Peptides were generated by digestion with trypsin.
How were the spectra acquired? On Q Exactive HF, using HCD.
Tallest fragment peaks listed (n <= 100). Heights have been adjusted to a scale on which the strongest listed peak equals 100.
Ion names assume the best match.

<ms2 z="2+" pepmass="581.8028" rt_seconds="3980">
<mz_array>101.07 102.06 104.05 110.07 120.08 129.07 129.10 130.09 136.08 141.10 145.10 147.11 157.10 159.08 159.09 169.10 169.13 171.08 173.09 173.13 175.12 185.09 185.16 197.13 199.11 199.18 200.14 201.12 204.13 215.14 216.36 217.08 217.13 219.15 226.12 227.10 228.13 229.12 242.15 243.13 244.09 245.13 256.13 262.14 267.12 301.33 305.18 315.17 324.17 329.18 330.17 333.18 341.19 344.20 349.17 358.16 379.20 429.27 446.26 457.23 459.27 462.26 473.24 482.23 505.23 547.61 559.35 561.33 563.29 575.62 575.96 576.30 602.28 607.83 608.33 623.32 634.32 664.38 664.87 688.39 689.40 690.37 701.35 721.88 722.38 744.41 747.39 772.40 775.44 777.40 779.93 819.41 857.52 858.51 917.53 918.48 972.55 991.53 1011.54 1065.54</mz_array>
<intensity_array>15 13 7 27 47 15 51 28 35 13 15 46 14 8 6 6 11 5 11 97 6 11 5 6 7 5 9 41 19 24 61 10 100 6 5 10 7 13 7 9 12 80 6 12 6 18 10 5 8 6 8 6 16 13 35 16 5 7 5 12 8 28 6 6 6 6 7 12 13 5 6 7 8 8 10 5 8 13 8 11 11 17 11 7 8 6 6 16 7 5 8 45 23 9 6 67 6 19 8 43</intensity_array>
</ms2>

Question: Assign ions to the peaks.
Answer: {"y1 +K": 147.11, "y2 +D": 262.14, "y3 +S": 349.17, "y4 +I": 462.26, "y5 +V": 561.33, "y6 +E": 690.37, "y7 +E": 819.41, "y8 +V": 918.48, "y9 +F": 1065.54, "b2 +PF": 245.13, "b3 +V": 344.20, "b4 +E": 473.24, "b5 +E": 602.28, "b6 +V": 701.35, "y1-H2O": 129.10, "y1-NH3": 130.09, "a2": 217.13, "internal-VEE": 358.16, "internal-FVEE": 505.23, "imm. E": 102.06, "imm. F": 120.08}

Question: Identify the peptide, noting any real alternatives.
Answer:
#1 PFVEEVISDK: high

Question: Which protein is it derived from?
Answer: Glomulin (Glmn, Q8BZM1), residues 186 to 195.